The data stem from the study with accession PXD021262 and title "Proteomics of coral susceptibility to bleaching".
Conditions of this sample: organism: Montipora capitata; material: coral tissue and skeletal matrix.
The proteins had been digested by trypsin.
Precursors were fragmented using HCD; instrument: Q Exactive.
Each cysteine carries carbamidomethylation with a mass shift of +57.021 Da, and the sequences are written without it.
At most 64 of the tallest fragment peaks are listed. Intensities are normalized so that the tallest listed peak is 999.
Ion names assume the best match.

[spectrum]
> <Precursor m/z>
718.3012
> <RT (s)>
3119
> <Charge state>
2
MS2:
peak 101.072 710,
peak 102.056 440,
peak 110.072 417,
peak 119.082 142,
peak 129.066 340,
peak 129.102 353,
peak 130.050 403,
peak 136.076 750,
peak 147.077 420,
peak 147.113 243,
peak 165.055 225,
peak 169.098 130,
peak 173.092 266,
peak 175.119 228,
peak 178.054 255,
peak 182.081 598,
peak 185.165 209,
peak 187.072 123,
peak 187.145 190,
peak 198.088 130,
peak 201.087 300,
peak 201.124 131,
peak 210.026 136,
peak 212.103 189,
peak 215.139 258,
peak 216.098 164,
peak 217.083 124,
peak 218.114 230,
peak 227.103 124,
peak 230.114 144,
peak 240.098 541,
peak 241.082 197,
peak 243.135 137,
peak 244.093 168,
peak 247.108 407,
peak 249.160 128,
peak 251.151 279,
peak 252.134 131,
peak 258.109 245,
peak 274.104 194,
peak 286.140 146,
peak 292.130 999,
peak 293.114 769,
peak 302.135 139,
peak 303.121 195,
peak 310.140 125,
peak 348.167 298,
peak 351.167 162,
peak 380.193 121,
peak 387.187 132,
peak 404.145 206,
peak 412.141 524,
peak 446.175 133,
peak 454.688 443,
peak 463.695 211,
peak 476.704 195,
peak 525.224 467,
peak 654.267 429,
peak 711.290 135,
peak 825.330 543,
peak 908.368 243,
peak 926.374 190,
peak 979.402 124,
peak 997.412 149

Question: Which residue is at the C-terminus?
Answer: Tyrosine, Y.

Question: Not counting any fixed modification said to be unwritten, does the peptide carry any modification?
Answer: No, nothing to report.

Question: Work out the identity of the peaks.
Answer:
182.08 y1 +Y
310.14 y2 +Q
412.14 b3 +NCH
525.22 b4 +L
654.27 b5 +E
711.29 b6 +G
825.33 b7 +N
926.37 b8 +T
463.70 b8 2+
997.41 b9 +A
292.13 y2-H2O
293.11 y2-NH3
908.37 b8-H2O
454.69 b8-H2O 2+
979.40 b9-H2O
302.14 internal TAE
380.19 internal HLE
101.07 Q immonium
102.06 E immonium
110.07 H immonium
136.08 Y immonium

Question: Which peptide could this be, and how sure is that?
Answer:
* NCHLEGNTAEQY: 99%